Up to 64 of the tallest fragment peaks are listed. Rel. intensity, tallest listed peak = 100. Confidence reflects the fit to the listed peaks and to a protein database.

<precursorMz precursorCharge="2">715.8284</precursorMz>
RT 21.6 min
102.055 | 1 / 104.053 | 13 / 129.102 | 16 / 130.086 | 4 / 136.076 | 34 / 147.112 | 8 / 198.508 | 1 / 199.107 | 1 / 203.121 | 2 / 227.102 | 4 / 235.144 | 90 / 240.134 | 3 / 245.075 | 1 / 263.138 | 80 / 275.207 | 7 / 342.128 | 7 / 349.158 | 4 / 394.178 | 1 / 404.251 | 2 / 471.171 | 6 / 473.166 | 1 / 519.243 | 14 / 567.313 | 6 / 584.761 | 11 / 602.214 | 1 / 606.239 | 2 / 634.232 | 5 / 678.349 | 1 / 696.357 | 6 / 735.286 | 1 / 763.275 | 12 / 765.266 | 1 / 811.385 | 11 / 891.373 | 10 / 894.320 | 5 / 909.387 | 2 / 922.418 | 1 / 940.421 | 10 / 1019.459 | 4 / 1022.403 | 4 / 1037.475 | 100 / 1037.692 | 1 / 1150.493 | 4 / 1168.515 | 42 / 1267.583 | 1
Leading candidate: YVMPEDEYEKK - 0.99
Theoretical neutral mass: 1429.6435 Da
Mass error: -0.9 ppm
Intensity explained: 92%
Backbone bonds with an ion: 10 of 10
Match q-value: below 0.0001
Protein's organism: Sordaria macrospora
Stretches of unproven order: none
Peak identities: 102.055 imm. E | 104.053 imm. M | 129.102 y1-H2O | 130.086 y1-NH3 | 136.076 imm. Y | 147.112 y1 | 199.107 PE-CO internal | 227.102 PE internal | 235.144 a2 | 245.075 ED internal | 263.138 b2 | 275.207 y2 | 342.128 PED internal | 394.178 b3 | 404.251 y3 | 471.171 PEDE internal | 473.166 MPED internal | 519.243 y8²⁺ | 567.313 y4 | 584.761 y9²⁺ | 634.232 PEDEY internal | 678.349 y5-H2O | 696.357 y5 | 763.275 PEDEYE internal | 811.385 y6 | 922.418 y7-H2O | 940.421 y7 | 1019.459 y8-H2O | 1037.475 y8 | 1168.515 y9 | 1267.583 y10

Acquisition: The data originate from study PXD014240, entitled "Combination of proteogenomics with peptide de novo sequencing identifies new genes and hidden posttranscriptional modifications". Species sampled: Sordaria macrospora. Sample conditions: strain: R19027 (wild type); genotype: wild type; genome: PRJNA391581; material: mycelium; time: 7 days; medium: BMM liquid medium; method: trypsin digestion, pH 8. For digestion, trypsin was used.